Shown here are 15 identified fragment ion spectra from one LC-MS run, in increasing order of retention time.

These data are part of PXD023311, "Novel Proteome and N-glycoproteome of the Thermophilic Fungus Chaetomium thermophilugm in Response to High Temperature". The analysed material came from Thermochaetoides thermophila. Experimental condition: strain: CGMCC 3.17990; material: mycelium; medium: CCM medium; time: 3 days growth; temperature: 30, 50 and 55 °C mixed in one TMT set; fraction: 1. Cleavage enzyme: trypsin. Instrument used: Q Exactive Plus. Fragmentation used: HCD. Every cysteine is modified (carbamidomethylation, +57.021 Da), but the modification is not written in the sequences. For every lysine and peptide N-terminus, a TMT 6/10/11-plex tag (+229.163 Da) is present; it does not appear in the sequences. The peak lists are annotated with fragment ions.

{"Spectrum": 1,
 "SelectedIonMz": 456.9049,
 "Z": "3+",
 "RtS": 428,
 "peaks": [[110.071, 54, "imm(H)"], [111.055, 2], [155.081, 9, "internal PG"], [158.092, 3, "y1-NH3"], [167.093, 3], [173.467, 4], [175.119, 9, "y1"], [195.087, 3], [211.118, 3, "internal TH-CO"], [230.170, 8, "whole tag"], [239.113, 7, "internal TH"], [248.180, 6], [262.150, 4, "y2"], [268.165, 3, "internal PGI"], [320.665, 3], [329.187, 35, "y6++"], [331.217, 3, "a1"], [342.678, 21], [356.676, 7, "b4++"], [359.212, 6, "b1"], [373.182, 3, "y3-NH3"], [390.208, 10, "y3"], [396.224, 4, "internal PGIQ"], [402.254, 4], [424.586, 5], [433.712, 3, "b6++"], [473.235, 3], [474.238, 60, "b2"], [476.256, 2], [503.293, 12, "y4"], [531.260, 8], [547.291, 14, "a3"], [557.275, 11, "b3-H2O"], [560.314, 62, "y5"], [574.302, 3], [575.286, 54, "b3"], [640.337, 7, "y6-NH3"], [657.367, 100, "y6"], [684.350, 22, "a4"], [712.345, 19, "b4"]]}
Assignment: EDTHPGIQSR
Probability: 99%
Could also be: -
Calculated monoisotopic mass: 1367.6996 Da
Organism: Chaetomium thermophilum
Measured neutral mass: 1367.693 Da

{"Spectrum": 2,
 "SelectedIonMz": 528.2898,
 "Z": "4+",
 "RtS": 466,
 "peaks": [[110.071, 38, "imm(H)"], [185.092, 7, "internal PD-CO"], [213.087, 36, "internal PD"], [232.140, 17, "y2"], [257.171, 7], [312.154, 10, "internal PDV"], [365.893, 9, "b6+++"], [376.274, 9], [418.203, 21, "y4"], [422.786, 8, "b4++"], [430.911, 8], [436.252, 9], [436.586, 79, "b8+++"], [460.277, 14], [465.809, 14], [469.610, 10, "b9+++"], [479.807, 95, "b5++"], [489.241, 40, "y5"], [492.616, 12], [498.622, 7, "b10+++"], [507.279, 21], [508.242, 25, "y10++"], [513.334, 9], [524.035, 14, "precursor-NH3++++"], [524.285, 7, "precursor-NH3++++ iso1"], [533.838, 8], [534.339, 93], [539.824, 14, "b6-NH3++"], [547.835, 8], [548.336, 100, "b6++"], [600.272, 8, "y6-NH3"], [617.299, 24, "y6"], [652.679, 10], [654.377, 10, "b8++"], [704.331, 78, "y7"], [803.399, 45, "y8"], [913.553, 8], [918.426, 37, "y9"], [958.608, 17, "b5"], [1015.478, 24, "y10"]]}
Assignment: GKVTNHPDVSQAGEGR
Probability: 99%
Could also be: -
Calculated monoisotopic mass: 2109.1333 Da
Organism: Chaetomium thermophilum
Measured neutral mass: 2109.130 Da

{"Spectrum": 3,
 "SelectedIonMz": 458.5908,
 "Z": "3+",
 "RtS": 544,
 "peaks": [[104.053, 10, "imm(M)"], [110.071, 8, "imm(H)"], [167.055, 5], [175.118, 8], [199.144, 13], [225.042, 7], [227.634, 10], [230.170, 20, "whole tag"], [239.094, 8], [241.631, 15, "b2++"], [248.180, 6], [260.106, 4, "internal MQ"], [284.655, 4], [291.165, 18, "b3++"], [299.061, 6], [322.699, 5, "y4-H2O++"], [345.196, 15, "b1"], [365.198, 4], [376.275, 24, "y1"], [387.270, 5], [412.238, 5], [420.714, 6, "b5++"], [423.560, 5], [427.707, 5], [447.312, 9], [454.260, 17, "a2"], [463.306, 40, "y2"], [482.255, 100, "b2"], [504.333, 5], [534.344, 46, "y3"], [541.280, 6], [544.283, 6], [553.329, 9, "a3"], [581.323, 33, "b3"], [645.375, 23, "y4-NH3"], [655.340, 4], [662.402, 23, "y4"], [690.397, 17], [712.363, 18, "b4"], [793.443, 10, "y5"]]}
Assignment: DHVMQASK
Probability: 99%
Could also be: -
Calculated monoisotopic mass: 1372.7539 Da
Organism: Chaetomium thermophilum
Measured neutral mass: 1372.751 Da

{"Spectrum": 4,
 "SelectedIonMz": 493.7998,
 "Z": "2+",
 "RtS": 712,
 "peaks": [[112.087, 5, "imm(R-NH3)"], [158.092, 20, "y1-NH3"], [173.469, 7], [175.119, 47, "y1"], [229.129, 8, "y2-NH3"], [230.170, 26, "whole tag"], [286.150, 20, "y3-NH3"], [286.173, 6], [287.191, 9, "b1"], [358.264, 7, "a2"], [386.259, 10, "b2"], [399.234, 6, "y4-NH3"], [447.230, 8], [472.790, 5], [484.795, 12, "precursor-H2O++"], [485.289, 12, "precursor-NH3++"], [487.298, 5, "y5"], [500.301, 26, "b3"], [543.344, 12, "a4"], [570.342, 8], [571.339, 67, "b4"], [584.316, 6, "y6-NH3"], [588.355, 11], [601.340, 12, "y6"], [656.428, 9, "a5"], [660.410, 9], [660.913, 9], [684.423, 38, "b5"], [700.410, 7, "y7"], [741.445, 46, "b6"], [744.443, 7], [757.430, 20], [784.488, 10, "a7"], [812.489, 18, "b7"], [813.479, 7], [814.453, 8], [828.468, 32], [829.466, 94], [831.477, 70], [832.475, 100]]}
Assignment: GVNALGAR
Probability: 99%
Could also be: -
Calculated monoisotopic mass: 985.5872 Da
Organism: Chaetomium thermophilum
Measured neutral mass: 985.585 Da

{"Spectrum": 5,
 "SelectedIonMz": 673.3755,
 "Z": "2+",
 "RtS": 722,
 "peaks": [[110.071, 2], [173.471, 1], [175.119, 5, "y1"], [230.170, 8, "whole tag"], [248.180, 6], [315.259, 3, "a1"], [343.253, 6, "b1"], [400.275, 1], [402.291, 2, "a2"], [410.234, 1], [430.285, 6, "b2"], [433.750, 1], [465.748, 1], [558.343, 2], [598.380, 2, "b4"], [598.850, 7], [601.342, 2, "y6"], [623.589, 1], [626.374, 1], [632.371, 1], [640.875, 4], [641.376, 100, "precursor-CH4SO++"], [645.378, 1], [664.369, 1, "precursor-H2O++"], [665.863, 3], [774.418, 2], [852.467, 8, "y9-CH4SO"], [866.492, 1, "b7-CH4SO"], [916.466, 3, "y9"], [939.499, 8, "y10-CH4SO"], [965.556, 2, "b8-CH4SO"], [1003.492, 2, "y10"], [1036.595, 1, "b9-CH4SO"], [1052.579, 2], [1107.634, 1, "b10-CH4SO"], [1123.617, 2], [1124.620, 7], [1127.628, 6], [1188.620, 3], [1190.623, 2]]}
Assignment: LSPAM[Oxidation]QGVAAR
Probability: 90%
Could also be: -
Calculated monoisotopic mass: 1344.7387 Da
Organism: Chaetomium thermophilum
Measured neutral mass: 1344.736 Da

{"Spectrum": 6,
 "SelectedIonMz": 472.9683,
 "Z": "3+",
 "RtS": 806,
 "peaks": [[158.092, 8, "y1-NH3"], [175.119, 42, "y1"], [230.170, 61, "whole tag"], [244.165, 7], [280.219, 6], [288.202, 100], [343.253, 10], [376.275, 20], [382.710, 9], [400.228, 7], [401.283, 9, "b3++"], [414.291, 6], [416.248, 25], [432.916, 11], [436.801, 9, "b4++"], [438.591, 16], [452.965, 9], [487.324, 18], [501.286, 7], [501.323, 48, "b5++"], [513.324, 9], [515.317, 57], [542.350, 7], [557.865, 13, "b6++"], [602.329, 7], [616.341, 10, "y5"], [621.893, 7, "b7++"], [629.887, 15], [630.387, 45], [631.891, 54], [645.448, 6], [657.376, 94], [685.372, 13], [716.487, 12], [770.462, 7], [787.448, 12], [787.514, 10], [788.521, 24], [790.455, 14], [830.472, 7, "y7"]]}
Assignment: KTLAEIQR
Probability: 99%
Could also be: -
Calculated monoisotopic mass: 1415.8866 Da
Organism: Chaetomium thermophilum
Measured neutral mass: 1415.883 Da

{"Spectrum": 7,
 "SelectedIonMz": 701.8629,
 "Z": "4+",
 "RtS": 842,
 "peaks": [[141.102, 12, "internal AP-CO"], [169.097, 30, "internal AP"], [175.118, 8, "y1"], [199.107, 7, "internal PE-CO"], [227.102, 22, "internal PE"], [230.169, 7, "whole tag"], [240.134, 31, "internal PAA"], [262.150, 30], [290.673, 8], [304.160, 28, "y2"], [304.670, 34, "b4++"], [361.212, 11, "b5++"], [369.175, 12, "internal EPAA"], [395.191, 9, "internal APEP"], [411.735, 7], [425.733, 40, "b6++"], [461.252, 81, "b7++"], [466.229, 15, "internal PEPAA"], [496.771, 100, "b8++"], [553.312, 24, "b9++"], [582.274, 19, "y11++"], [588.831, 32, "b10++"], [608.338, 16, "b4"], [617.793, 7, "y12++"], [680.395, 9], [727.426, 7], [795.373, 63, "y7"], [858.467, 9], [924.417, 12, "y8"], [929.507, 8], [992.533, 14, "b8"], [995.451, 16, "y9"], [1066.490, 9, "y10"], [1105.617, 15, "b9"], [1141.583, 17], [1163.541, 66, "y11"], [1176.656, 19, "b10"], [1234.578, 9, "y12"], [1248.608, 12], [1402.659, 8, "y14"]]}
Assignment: GSPHIEAAIAPEPAAPAAEPAHADER
Probability: 90%
Could also be: -
Calculated monoisotopic mass: 2803.4092 Da
Organism: Chaetomium thermophilum
Measured neutral mass: 2803.422 Da

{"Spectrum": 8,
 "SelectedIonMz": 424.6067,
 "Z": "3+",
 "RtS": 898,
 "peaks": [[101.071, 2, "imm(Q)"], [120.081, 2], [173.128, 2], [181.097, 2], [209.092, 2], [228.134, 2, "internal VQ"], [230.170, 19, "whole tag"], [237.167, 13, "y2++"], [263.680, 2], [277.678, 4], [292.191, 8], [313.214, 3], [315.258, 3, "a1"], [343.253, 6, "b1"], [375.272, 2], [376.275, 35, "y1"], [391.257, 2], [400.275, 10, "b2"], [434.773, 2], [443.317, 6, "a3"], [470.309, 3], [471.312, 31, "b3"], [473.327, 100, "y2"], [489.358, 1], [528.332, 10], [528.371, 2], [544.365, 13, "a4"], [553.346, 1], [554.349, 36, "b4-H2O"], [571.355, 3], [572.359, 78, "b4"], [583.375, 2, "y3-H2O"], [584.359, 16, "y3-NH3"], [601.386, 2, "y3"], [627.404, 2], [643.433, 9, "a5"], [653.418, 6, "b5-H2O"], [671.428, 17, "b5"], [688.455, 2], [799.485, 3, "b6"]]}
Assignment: IGATVQPK
Probability: 99%
Could also be: -
Calculated monoisotopic mass: 1270.8015 Da
Organism: Chaetomium thermophilum
Measured neutral mass: 1270.798 Da

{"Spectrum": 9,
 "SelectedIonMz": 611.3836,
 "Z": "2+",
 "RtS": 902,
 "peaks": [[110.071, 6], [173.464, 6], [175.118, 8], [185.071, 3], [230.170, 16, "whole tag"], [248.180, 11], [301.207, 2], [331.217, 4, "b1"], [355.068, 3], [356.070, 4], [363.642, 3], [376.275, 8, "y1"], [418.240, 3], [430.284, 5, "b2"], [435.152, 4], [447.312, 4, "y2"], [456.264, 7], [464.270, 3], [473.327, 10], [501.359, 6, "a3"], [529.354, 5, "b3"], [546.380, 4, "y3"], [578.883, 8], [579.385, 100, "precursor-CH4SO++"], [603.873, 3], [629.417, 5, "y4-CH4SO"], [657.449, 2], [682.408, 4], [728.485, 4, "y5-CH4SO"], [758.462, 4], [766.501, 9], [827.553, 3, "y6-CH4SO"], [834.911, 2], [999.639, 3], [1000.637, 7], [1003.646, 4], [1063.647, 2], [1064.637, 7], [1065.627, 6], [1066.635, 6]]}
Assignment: TVVM[Oxidation]VAK
Probability: 90%
Could also be: -
Calculated monoisotopic mass: 1220.7568 Da
Organism: Chaetomium thermophilum
Measured neutral mass: 1220.753 Da

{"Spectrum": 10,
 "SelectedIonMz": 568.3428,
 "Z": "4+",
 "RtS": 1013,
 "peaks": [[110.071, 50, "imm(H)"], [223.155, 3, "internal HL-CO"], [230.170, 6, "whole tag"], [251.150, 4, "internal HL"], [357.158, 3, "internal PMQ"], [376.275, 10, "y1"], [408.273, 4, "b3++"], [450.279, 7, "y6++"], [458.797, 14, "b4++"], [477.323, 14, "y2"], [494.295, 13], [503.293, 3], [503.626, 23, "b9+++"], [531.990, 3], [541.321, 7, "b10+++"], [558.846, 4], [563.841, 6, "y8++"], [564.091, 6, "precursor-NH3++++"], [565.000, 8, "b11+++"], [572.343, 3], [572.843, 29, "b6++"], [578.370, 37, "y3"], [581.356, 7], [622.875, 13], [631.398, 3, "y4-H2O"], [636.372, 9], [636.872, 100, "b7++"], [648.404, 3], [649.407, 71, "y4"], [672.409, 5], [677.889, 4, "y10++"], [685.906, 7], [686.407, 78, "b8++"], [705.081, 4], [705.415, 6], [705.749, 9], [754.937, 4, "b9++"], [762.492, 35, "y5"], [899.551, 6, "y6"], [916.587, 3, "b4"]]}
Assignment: KVETPMQVHLATTK
Probability: 99%
Could also be: -
Calculated monoisotopic mass: 2269.3437 Da
Organism: Chaetomium thermophilum
Measured neutral mass: 2269.342 Da

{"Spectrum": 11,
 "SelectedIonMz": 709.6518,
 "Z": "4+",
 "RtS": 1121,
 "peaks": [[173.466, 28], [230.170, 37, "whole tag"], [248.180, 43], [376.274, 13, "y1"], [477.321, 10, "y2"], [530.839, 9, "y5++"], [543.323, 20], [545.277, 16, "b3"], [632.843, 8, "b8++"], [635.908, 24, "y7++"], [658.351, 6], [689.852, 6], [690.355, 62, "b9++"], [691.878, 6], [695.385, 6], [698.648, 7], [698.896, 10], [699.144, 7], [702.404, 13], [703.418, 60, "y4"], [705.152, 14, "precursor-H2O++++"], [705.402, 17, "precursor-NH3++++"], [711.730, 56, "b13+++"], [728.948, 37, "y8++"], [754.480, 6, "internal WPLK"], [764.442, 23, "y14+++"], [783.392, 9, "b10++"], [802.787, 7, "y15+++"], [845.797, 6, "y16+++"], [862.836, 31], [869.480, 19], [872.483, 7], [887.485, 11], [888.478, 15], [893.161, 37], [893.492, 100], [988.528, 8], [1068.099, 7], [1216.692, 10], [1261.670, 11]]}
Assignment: AEDSSTSKDWPLKPETK
Probability: 99%
Could also be: -
Calculated monoisotopic mass: 2834.5837 Da
Organism: Chaetomium thermophilum
Measured neutral mass: 2834.578 Da

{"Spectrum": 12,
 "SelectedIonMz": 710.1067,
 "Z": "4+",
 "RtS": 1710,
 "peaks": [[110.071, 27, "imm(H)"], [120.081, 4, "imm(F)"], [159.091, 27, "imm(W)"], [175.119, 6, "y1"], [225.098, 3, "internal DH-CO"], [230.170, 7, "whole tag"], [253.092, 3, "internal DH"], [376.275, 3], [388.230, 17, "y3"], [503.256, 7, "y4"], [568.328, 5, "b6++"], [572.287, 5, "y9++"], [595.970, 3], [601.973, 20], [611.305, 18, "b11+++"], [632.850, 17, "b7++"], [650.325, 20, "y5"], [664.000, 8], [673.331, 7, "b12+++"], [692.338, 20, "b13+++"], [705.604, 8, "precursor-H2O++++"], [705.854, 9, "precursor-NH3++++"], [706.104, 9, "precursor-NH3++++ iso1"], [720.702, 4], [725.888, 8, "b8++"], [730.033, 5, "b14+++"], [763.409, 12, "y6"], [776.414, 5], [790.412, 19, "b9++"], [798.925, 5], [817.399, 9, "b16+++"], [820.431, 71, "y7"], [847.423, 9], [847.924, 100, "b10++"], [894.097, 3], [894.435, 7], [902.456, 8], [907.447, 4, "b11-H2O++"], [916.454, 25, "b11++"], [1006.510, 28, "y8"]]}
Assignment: FNTEGKEWEDHWGLFDVNR
Probability: 99%
Could also be: -
Calculated monoisotopic mass: 2836.3975 Da
Organism: Chaetomium thermophilum
Measured neutral mass: 2836.398 Da

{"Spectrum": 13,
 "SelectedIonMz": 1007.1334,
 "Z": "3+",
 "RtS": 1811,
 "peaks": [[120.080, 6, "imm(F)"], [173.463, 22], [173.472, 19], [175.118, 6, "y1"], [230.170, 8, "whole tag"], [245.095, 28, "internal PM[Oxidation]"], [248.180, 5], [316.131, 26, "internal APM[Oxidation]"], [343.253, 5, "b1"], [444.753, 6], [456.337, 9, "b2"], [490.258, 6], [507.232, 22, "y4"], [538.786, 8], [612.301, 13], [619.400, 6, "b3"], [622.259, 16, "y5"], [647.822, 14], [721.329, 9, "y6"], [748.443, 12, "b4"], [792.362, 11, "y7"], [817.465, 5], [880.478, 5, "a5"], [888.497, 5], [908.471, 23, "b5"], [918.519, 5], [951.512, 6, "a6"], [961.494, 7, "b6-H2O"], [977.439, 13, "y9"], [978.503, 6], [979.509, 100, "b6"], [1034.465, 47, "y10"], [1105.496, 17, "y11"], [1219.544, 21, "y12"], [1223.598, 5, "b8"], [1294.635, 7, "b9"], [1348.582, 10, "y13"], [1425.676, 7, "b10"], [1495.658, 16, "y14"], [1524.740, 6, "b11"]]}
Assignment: ILYECAPM[Oxidation]AMVFENAGGQAVDSNMR
Probability: 99%
Could also be: -
Calculated monoisotopic mass: 3018.3911 Da
Organism: Chaetomium thermophilum
Measured neutral mass: 3018.378 Da

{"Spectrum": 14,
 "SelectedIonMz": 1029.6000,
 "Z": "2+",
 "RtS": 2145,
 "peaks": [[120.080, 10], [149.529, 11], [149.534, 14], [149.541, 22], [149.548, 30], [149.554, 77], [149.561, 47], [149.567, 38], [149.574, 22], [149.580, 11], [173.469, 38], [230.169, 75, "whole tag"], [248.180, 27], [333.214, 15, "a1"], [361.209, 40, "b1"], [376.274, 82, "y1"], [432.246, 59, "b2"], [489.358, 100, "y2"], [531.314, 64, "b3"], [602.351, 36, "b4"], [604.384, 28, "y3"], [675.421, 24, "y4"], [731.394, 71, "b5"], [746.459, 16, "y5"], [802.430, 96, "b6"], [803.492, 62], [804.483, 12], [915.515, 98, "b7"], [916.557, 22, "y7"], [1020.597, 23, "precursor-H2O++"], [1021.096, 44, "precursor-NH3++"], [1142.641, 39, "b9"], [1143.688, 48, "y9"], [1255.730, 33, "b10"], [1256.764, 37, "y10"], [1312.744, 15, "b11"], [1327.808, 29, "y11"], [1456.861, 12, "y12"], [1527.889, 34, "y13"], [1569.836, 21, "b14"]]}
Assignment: MAVAEALLNLGAADIK
Probability: 99%
Could also be: -
Calculated monoisotopic mass: 2057.1960 Da
Organism: Chaetomium thermophilum
Measured neutral mass: 2057.185 Da

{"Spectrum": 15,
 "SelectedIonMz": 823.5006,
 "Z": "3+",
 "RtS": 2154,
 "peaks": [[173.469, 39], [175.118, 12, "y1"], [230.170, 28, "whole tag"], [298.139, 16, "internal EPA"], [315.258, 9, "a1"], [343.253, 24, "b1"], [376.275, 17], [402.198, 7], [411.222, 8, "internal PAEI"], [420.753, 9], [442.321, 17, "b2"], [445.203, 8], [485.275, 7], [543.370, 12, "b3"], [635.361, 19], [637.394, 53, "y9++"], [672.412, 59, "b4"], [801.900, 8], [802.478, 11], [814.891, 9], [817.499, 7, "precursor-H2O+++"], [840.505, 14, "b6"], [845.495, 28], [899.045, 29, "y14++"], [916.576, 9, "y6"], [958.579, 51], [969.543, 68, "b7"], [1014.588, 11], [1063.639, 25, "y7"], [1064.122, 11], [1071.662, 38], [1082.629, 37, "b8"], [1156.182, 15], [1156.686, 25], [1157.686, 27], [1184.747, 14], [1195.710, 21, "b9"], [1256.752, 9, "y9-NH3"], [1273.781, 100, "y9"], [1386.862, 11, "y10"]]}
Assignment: LVTEPAEIIPLFEAALKR
Probability: 99%
Could also be: -
Calculated monoisotopic mass: 2467.4820 Da
Organism: Chaetomium thermophilum
Measured neutral mass: 2467.480 Da